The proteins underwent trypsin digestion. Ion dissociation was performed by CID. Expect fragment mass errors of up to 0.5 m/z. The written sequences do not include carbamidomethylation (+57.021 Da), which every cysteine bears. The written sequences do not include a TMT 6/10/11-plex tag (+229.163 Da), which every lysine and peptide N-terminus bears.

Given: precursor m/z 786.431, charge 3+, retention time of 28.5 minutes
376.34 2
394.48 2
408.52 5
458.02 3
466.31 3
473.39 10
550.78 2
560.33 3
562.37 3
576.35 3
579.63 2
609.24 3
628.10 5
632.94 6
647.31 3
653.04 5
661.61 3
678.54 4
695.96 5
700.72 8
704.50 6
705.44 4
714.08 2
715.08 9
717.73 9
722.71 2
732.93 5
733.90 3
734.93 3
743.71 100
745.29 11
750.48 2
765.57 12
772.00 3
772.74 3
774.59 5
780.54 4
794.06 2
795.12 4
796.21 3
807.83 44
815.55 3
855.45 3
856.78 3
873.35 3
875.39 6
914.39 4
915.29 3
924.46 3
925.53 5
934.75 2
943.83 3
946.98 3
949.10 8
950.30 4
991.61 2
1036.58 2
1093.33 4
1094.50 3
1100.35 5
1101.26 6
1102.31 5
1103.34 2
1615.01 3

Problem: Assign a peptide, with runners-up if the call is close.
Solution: SERPPTILMTEEPSSPK
Probability: 99%

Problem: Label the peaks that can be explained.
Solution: 376.34 [y1], 473.39 [y2], 560.33 [y3], 562.37 [b8++], 628.10 [b9++], 647.31 [y4], 678.54 [b10++], 807.83 [b12++], 855.45 [y6-H2O], 873.35 [y6], 991.61 [b16++]

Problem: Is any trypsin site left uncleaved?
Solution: No site was missed.